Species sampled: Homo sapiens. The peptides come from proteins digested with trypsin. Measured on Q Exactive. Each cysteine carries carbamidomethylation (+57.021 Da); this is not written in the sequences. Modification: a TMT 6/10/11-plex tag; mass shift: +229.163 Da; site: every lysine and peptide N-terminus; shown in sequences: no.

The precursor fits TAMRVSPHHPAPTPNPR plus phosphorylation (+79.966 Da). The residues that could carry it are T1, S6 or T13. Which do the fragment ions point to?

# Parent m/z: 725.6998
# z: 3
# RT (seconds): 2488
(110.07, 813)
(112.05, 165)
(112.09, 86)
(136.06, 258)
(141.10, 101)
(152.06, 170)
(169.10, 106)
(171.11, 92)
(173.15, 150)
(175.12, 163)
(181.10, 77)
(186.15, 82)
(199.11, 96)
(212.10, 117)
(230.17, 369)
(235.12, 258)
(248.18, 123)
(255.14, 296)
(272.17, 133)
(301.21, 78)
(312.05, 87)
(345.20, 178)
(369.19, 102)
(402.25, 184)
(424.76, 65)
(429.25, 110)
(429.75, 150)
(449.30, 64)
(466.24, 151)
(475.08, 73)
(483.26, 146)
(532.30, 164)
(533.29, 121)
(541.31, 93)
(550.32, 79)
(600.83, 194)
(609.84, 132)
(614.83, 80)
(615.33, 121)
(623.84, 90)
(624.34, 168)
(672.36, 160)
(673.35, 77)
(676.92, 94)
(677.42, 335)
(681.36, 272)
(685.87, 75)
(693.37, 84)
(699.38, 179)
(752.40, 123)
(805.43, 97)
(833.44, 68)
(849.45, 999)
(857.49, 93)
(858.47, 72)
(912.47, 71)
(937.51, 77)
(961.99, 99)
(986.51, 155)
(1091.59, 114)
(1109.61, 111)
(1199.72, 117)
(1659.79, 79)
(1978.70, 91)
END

A fit to b(4)++ at 345.20, b(2)+ at 402.25 and b(3)+ at 533.29 is obtained with S6 and not with T1. It is S6, and not T13, that fits y(6)+ at 681.36, y(8)+ at 849.45 and y(9)+ at 986.51. Site: S6. Peptide: TAMRVS[Phospho]PHHPAPTPNPR.

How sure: near certain
Interpreted peaks: 110.07 immonium H | 112.09 immonium R-NH3 | 141.10 int. PA-CO | 169.10 int. PA | 171.11 int. PT-CO | 175.12 y(1)+ | 181.10 int. PT-H2O | 199.11 int. PT | 212.10 int. PN | 230.17 cleaved tag | 235.12 int. PH | 255.14 y(2)-NH3+ | 272.17 y(2)+ | 345.20 b(4)++ | 369.19 y(3)-NH3+ | 402.25 b(2)+ | 429.25 b(6)-H3PO4++ | 466.24 y(4)-NH3+ | 483.26 y(4)+ | 533.29 b(3)+ | 614.83 b(9)-H3PO4++ | 615.33 b(9)-H3PO4++ iso1 | 672.36 b(4)-NH3+ | 681.36 y(6)+ | 752.40 y(7)+ | 849.45 y(8)+ | 857.49 b(6)-H3PO4+ | 986.51 y(9)+ | 1091.59 b(8)-H3PO4+